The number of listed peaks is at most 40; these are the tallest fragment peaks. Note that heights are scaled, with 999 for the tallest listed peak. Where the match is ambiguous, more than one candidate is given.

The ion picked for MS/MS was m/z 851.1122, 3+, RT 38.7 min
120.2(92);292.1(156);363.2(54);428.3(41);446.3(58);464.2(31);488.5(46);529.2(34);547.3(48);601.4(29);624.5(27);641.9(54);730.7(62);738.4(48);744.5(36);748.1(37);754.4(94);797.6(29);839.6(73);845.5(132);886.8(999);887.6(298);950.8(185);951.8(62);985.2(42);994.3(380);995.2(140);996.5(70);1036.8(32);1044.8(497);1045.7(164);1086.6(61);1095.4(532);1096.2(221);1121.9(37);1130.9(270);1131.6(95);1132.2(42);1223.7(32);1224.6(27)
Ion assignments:
601.4 → y_5
738.4 → y_6
1223.7 → y_10
886.8 → y_15^2
950.8 → y_16^2
994.3 → y_17^2
1044.8 → y_18^2
1095.4 → y_19^2
730.7 → y_19^3
1130.9 → y_20^2
754.4 → y_20^3
292.1 → b_3
363.2 → b_4
464.2 → b_5
985.2 → y_17-H2O^2
547.3 → b_6-H2O
1131.6 → b_21-H2O^2
845.5 → precursor-H2O^3
120.2 → immonium F
1224.6 → y_10 13C
Suggested sequence: SGFATTSQPGPR(me2)LPFIQHSQNPR
Confidence: less likely, 35%
Also possible: something unlisted [more likely than not, 65%]

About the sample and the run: Sample source (organism): Mus musculus. The sample was digested using trypsin. Fragmentation was carried out by HCD, with Orbitrap Fusion as the instrument. Fragments were measured at unit resolution, so match them within 0.5 m/z.